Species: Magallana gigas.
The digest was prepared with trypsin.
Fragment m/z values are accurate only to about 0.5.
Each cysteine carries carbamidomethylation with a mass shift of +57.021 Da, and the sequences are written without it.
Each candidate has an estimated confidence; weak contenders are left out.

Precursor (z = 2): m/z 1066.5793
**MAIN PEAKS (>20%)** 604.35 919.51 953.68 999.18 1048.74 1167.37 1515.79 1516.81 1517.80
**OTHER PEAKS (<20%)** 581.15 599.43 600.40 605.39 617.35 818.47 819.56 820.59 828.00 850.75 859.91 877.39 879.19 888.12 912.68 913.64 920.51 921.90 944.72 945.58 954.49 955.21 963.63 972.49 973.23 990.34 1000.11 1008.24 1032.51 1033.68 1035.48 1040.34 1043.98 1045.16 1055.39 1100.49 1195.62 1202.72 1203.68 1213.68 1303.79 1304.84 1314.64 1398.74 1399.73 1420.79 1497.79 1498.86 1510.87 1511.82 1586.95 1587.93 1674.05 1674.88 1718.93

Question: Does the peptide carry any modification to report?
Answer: Modifications to report: none.

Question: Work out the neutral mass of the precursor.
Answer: 2131.144 Da. Working: subtract the proton mass 1.00728 from the m/z, then multiply by 2.

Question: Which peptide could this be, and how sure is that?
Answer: IIMTSAPDTGLLTTIKGETAV, very high, 99%

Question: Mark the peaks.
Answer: y15 = 1515.79; y15 isotope = 1516.81; y19(2+) = 953.68; y9 = 919.51; y6 = 604.35; y8 = 818.47; y16 = 1586.95; b6-H2O = 599.43; y10 = 1032.51; b6 = 617.35; b20(2+) = 1008.24; y18(2+) = 888.12; y19-H2O(2+) = 944.72; y16 isotope = 1587.93; y9 isotope = 920.51; b19(2+) = 972.49; y15-H2O = 1497.79; b11 = 1100.49; y10 isotope = 1033.68; b14-NH3 = 1398.74; y8 isotope = 819.56; y13 = 1303.79; b14-NH3 isotope = 1399.73; b12-H2O = 1195.62; y12 = 1202.72; y6 isotope = 605.39; b15-H2O = 1510.87; y12 isotope = 1203.68; b13 = 1314.64; b12 = 1213.68

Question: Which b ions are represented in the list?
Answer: b6, b11, b12, b13, b19 and b20.

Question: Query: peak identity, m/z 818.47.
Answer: Assignment for m/z 818.47: y8, i.e. the last 8 residues (TIKGETAV), charge 1+.

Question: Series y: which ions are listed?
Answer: y6, y8, y9, y10, y12, y13, y15, y16, y18 and y19.

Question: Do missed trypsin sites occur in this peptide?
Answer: missed=1; after K16.